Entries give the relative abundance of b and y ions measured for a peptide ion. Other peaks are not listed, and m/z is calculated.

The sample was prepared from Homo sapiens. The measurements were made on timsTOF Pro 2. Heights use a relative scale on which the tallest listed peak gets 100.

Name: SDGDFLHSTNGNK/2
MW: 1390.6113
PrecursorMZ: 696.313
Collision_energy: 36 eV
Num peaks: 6
261.156 96 y2
522.183 32 b5
533.268 100 y5
620.300 84 y6
772.326 52 b7
1245.513 64 b12

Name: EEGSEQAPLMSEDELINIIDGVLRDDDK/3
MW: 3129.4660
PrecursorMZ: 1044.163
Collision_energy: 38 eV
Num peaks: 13
403.146 60 b4
532.189 42 b5
660.247 64 b6
686.857 69 y12++
731.284 65 b7
761.379 44 y6
941.421 73 b9
1030.013 72 y18++
1152.075 99 y20++
1200.602 54 y21++
1236.120 62 y22++
1300.150 100 y23++
1492.688 41 b27++

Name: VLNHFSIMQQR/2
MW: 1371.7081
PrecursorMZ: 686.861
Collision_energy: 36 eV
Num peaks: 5
464.262 10 b4
762.393 100 y6
909.461 31 y7
1046.520 51 y8
1160.563 62 y9

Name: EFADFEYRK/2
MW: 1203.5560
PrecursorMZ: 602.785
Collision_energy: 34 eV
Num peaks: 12
277.118 34 b2
303.214 43 y2
348.155 76 b3
463.182 15 b4
466.277 47 y3
595.320 40 y4
610.251 15 b5
742.388 100 y5
857.415 36 y6
928.452 69 y7
1058.458 39 b8
1075.521 31 y8

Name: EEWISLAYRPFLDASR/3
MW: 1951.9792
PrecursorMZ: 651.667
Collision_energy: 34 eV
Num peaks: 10
259.092 72 b2
333.188 100 y3
445.172 32 b3
574.790 44 b9++
654.857 76 y11++
698.373 46 y12++
754.915 54 y13++
805.420 26 y7
847.954 62 y14++
961.521 29 y8

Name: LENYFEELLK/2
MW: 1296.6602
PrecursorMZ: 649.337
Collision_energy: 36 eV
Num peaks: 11
243.134 48 b2
260.197 36 y2
357.177 53 b3
373.281 71 y3
502.324 57 y4
631.366 38 y5
778.435 54 y6
796.351 32 b6
941.498 45 y7
1055.541 100 y8
1184.583 17 y9

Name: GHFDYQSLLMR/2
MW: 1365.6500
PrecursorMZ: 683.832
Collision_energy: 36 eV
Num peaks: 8
342.156 74 b3
457.183 46 b4
619.360 100 y5
620.246 39 b5
747.418 56 y6
910.482 20 y7
1025.508 62 y8
1172.577 51 y9

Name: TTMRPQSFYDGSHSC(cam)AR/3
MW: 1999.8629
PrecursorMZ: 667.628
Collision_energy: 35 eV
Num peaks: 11
315.642 57 y5++
359.158 100 y6++
445.183 63 y8++
490.244 64 b4
493.219 24 y4
630.278 34 y5
756.320 61 y13++
774.331 43 y7
802.388 53 b7
889.358 49 y8
949.456 34 b8